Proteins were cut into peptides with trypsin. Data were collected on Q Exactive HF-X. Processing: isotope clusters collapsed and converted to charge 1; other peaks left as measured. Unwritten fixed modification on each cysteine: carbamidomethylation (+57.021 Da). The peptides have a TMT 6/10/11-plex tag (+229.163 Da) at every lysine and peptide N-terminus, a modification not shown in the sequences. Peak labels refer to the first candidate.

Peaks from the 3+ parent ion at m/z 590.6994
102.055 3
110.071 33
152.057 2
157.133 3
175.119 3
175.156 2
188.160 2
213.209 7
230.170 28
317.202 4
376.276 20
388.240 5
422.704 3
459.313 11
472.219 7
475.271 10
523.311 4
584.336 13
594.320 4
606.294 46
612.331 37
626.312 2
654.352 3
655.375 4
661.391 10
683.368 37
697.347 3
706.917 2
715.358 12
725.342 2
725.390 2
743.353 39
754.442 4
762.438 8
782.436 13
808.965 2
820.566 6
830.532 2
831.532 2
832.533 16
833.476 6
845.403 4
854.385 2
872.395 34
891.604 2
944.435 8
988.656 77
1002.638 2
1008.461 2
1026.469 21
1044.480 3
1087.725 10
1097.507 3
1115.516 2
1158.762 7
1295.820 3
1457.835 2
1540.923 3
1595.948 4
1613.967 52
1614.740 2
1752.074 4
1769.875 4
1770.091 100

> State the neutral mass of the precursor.
Taking the proton mass 1.00728 off the m/z and then multiplying by 3 gives 1769.076 Da.

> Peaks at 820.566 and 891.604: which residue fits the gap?
Measured gap 71.038 versus residue mass 71.037: a match to alanine (A).

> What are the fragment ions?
{"110.07": "Imm-H", "230.17": "tag ion", "317.20": "b1", "376.28": "y1", "388.24": "b2", "475.27": "b3", "584.34": "a4", "594.32": "b4-H2O", "612.33": "b4", "655.38": "a5", "683.37": "b5", "754.44": "a6", "782.44": "b6", "820.57": "y3", "891.60": "y4", "988.66": "y5", "1087.73": "y6", "1158.76": "y7", "1295.82": "y8", "1770.09": "p"}

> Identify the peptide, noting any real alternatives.
SASHAVPASKK (99%)

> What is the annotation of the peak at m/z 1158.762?
At m/z 1158.762 the ion is y7, which denotes the last 7 residues (AVPASKK), charge 1+.

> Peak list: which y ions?
y1, y3, y4, y5, y6, y7 and y8.

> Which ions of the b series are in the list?
b1, b2, b3, b4, b5 and b6.